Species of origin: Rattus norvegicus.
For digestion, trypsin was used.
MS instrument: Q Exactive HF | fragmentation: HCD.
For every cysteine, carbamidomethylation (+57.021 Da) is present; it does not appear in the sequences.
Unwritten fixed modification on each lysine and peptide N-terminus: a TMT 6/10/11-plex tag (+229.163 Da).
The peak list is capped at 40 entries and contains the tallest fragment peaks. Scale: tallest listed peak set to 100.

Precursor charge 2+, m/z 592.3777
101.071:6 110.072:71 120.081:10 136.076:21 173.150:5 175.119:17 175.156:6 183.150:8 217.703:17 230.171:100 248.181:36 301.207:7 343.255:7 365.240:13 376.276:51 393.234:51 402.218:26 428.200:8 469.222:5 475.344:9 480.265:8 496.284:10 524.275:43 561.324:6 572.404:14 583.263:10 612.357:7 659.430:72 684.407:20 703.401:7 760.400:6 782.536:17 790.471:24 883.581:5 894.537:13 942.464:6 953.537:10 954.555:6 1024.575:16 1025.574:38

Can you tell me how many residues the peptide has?
It has 7 residues.

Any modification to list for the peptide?
No, there is none to report.

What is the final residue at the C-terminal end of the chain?
K, that is, lysine.

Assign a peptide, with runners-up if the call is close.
{"GDPLPVK": "good"}

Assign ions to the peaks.
230.171 whole tag; 376.276 y1; 402.218 b2; 475.344 y2; 572.404 y3; 612.357 b4; 782.536 y5; 790.471 b6-H2O